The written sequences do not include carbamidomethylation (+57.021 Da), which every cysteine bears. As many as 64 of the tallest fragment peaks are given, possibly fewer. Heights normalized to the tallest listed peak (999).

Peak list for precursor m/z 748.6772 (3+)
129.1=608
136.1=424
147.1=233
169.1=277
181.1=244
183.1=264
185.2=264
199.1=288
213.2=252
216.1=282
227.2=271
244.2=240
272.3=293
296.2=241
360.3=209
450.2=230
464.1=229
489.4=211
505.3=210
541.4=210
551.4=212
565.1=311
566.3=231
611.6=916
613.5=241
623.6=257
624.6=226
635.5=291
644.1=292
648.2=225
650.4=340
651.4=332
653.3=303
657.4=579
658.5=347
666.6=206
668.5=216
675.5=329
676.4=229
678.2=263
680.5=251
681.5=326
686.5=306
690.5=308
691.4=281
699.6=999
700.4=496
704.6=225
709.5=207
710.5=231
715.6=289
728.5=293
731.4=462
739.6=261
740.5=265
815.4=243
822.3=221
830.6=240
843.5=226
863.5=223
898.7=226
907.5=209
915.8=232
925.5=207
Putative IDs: unknown
Observed mass: 2243.010 Da

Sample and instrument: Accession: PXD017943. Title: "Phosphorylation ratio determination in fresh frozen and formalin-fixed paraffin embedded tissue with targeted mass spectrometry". Species: Homo sapiens. Recorded for this sample: material: fresh frozen brain tissue; clinical group: normal brain. Recorded on Orbitrap Fusion Lumos. Fragment tolerance: 0.5 m/z.